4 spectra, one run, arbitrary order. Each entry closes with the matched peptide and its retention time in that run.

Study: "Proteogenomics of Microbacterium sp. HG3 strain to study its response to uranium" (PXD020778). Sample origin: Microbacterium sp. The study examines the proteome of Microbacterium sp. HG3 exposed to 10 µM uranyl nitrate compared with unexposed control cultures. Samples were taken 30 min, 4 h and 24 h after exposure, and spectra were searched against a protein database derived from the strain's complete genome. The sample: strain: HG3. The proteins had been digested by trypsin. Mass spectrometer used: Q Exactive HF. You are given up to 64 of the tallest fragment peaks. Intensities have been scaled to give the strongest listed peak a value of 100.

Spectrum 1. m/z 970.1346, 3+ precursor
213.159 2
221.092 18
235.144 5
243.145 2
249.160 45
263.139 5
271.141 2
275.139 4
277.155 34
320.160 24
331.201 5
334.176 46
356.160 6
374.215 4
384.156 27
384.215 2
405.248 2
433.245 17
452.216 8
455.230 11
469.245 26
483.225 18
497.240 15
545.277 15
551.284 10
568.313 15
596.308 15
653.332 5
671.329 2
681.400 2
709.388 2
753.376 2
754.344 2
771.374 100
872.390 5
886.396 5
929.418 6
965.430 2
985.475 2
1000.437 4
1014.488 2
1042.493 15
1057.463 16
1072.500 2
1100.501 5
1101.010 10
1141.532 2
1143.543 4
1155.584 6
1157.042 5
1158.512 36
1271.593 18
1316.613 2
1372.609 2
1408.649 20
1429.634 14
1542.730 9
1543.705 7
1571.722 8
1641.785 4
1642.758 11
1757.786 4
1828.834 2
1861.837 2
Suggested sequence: IYGYVLGGGVTADAYHITGNDPEGNGAAR
Assignment confidence: very high, 99%
Peak identities: int VL = 213.159 | int YG = 221.092 | int YV-CO = 235.144 | a2 = 249.160 | int YV = 263.139 | int GGGV = 271.141 | b2 = 277.155 | int GYV = 320.160 | b3 = 334.176 | y4 = 374.215 | int YGY = 384.156 | int GYVL = 433.245 | a4 = 469.245 | int YGYV = 483.225 | b4 = 497.240 | y6 = 545.277 | a5 = 568.313 | b5 = 596.308 | a6 = 681.400 | b6 = 709.388 | y8-NH3 = 754.344 | y8 = 771.374 | y9 = 886.396 | y19(2+) = 965.430 | y10 = 1000.437 | y11 = 1057.463 | y23(2+) = 1100.501 | y23(2+) M+1 = 1101.010 | y24(2+) = 1157.042 | y12 = 1158.512 | y13 = 1271.593 | y27(2+) = 1316.613 | y14 = 1408.649 | y15 = 1571.722 | y16 = 1642.758 | y17 = 1757.786 | y18 = 1828.834
Elution time: 72.1 minutes

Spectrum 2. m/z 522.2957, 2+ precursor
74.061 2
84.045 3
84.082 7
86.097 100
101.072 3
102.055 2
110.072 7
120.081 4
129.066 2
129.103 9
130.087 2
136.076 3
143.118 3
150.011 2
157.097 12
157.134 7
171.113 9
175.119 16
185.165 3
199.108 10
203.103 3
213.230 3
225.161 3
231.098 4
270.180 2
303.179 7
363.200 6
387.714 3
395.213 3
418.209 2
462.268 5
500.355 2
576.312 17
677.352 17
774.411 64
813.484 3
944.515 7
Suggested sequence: VGLPTNVSTR
Assignment confidence: very high, 99%
Peak identities: imm T = 74.061 | imm L/I = 86.097 | a2 = 129.103 | int GL-CO = 143.118 | b2 = 157.097 | int GL = 171.113 | y1 = 175.119 | int PT = 199.108 | b3 = 270.180 | y3 = 363.200 | y7(2+) = 387.714 | y4 = 462.268 | y5 = 576.312 | y6 = 677.352 | y7 = 774.411 | y9 = 944.515
Elution time: 30.1 minutes

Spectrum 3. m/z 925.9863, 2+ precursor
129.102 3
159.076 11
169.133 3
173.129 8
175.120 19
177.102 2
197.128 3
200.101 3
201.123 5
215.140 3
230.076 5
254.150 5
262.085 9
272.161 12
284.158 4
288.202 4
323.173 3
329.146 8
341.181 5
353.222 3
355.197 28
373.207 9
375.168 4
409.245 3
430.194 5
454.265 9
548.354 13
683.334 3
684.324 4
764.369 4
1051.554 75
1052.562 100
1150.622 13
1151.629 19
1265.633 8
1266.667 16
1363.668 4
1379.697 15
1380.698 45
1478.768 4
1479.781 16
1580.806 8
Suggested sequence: TGLTVNDVPQYDLFIR
Assignment confidence: very high, 99%
Peak identities: b2 = 159.076 | int VP-CO = 169.133 | int TV-CO = 173.129 | y1 = 175.120 | int VP = 197.128 | int TV = 201.123 | int LT = 215.140 | int ND = 230.076 | b3-H2O = 254.150 | b3 = 272.161 | y2 = 288.202 | int VND = 329.146 | b4-H2O = 355.197 | b4 = 373.207 | int TVND = 430.194 | b5-H2O = 454.265 | y4 = 548.354 | b7-H2O = 683.334 | b7-NH3 = 684.324 | y8 = 1051.554 | y9 = 1150.622 | y11 = 1379.697 | y12 = 1478.768
Elution time: 92.9 minutes

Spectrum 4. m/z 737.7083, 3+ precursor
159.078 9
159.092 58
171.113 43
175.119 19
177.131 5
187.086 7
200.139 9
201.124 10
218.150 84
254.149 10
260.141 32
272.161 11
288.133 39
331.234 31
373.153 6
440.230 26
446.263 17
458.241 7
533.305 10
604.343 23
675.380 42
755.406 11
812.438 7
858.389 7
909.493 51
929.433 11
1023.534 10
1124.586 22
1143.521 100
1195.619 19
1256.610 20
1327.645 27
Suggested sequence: GITWIDDSKATNPHAAASSLR
Assignment confidence: very high, 99%
Peak identities: int AS = 159.078 | imm W = 159.092 | b2 = 171.113 | y1 = 175.119 | int KA = 200.139 | int SL = 201.124 | b3-H2O = 254.149 | int TW-CO = 260.141 | b3 = 272.161 | int TW = 288.133 | b4-H2O = 440.230 | b4 = 458.241 | y5 = 533.305 | y6 = 604.343 | y7 = 675.380 | y8 = 812.438 | y9 = 909.493 | y10 = 1023.534 | y11 = 1124.586 | y12 = 1195.619
Elution time: 42.9 minutes